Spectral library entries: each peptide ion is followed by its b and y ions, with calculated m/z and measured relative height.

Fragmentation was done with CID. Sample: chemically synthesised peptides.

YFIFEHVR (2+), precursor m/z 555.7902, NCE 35
[175.119 6] [y1]
[270.648 1] [y4++]
[274.187 8] [y2]
[311.139 52] [b2]
[344.182 6] [y5++]
[400.724 51] [y6++]
[411.246 20] [y3]
[424.223 15] [b3]
[468.734 2] [b7++]
[474.259 21] [y7++]
[540.289 32] [y4]
[571.292 2] [b4]
[687.357 100] [y5]
[700.334 5] [b5]
[800.441 85] [y6]
[837.393 6] [b6]
[936.461 8] [b7]
[947.510 4] [y7]

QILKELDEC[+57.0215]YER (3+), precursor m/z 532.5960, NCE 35
[242.150 12] [b2]
[304.162 25] [y2]
[314.131 25] [y4++]
[378.653 12] [y5++]
[436.166 38] [y6++]
[467.225 100] [y3]
[485.266 25] [b8++]
[492.708 12] [y7++]
[557.229 25] [y8++]
[621.277 62] [y9++]
[627.255 62] [y4]
[677.819 100] [y10++]
[756.298 25] [y5]
[871.325 25] [y6]

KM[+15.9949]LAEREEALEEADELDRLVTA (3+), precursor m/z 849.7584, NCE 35
[502.247 1] [b8++]
[537.766 1] [b9++]
[559.356 3] [y5]
[594.308 3] [b10++]
[658.829 6] [b11++]
[674.383 5] [y6]
[723.351 7] [b12++]
[737.375 2] [y13++]
[745.403 2] [b6]
[758.869 11] [b13++]
[787.467 40] [y7]
[816.383 14] [b14++]
[880.904 6] [b15++]
[916.510 4] [y8]
[937.446 6] [b16++]
[979.987 1] [y17++]
[994.959 7] [b17++]
[1031.537 5] [y9]
[1073.010 12] [b18++]
[1074.525 6] [b9]
[1102.574 4] [y10]
[1129.552 47] [b19++]
[1136.569 4] [y20++]
[1179.086 100] [b20++]
[1210.087 10] [y21++]
[1231.616 2] [y11]

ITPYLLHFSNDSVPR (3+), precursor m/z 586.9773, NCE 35
[215.139 5] [b2]
[529.754 1] [y9++]
[724.370 1] [y12++]
[772.896 100] [y13++]
[774.374 2] [y7]
[823.420 2] [y14++]